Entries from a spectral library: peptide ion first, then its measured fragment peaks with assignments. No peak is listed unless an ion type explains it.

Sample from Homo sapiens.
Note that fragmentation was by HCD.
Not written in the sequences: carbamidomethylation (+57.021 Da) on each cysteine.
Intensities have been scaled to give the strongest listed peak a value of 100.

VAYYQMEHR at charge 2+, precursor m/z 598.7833
136.076|100 [Imm-Y]
143.118|36 [a2]
171.112|30 [b2]
175.120|30 [y1]
312.177|36 [y2]
334.176|29 [b3]
441.220|24 [y3]
513.725|18 [y7++]
549.241|8 [y8++]
572.258|48 [y4]
682.305|9 [y5-H2O]
700.319|66 [y5]
863.385|59 [y6]
1026.443|44 [y7]
Posterior probability: 90%

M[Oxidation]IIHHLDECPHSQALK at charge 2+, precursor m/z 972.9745
110.071|100 [Imm-H]
129.102|39 [y1-H2O]
147.112|15 [y1]
197.128|16 [b2-CH4SO]
233.131|39 [a2]
251.149|15 [IH internal]
261.126|37 [b2]
275.125|19 [HH internal]
287.133|12 [SQA internal]
331.233|14 [y3]
374.210|36 [b3]
447.270|40 [b4-CH4SO]
459.291|13 [y4]
503.232|12 [HHLD internal]
511.265|20 [b4]
546.323|64 [y5]
584.325|16 [b5-CH4SO]
648.325|38 [b5]
697.412|12 [b6-CH4SO]
717.836|13 [y12++]
780.432|43 [y7]
786.371|48 [y13++]
799.350|16 [b13-NH3++]
807.864|14 [b13++]
843.389|38 [b14++]
876.445|10 [b7]
940.967|69 [precursor-CH4SO++]
941.473|100 [precursor-CH4SO++ M+1]
964.462|18 [precursor-NH3++]
1069.499|15 [y9]
1184.527|47 [y10]
1297.608|46 [y11]
1434.670|46 [y12]
Posterior probability: 99%

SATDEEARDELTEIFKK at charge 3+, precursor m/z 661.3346
120.082|11 [Imm-F]
129.103|23 [y1-H2O]
131.083|58 [a2]
147.114|12 [y1]
159.078|35 [b2]
260.126|7 [b3]
275.209|10 [y2]
422.281|10 [y3]
535.365|8 [y4]
655.331|23 [precursor-H2O+++]
675.380|16 [y11++]
739.903|15 [y12++]
765.455|15 [y6]
804.425|25 [y13++]
804.926|31 [y13++ M+1]
861.938|38 [y14++]
903.459|6 [y15-H2O++]
903.957|10 [y15-NH3++]
912.462|82 [y15++]
912.963|100 [y15++ M+1]
Posterior probability: 99%

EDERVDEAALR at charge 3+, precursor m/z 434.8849
158.093|4 [y1-NH3]
175.120|43 [y1]
215.105|6 [VD internal]
227.068|14 [b2-H2O]
245.079|23 [b2]
256.610|7 [b4-H2O++]
271.180|11 [y2-NH3]
288.205|38 [y2]
342.215|5 [y3-NH3]
356.113|4 [b3-H2O]
359.243|100 [y3]
371.205|13 [RVD internal]
430.280|79 [y4]
465.266|11 [y8++]
500.250|18 [DERV internal]
512.214|69 [b4-H2O]
520.780|12 [y9-H2O++]
529.787|29 [y9++]
541.312|18 [y5-H2O]
559.326|43 [y5]
587.303|22 [y10++]
611.284|24 [b5-H2O]
629.297|5 [b5]
674.349|20 [y6]
726.310|57 [b6-H2O]
855.353|33 [b7-H2O]
Posterior probability: 99%